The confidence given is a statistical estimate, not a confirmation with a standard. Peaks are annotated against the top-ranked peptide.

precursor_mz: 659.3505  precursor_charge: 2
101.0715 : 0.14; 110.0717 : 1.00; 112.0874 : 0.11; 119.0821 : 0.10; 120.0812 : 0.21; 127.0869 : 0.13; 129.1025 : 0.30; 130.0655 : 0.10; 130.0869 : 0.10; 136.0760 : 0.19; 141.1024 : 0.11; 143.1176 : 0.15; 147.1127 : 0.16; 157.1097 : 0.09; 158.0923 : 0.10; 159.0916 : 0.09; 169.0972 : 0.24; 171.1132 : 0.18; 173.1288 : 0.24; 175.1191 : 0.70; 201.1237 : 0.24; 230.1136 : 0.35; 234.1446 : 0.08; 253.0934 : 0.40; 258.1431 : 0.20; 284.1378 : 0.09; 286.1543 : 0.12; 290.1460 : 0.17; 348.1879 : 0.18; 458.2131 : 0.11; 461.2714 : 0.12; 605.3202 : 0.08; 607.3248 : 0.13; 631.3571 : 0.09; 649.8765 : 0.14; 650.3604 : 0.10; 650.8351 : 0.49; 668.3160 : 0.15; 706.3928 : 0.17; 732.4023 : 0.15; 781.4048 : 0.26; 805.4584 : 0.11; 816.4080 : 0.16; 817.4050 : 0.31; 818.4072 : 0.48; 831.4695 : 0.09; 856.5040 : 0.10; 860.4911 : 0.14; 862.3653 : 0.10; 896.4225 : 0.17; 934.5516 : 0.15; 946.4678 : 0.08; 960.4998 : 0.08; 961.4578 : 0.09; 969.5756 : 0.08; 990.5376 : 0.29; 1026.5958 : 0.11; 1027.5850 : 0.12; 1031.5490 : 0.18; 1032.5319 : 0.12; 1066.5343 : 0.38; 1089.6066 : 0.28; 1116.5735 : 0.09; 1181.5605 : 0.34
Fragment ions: 175.1191 (y1) | 650.8351 (parent-NH3²⁺) | 860.4911 (y8) | 458.2131 (b3) | 112.0874 (R-NH3 immonium) | 158.0923 (y1-NH3) | 157.1097 (y1-H2O) | 159.0916 (W immonium)
Peptide: RWDESIATLAR
Confidence: 60%
Alternatives: VWAEVTSVAQAR with an M+1 precursor (prob. 10%); anything else (prob. 30%)
Precursor neutral mass: 1316.686 Da

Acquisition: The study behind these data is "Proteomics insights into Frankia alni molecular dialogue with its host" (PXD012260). The sample is from Frankia alni ACN14a. Experimental condition: strain: ACN14a. The protease used was trypsin. Data were collected on Q Exactive.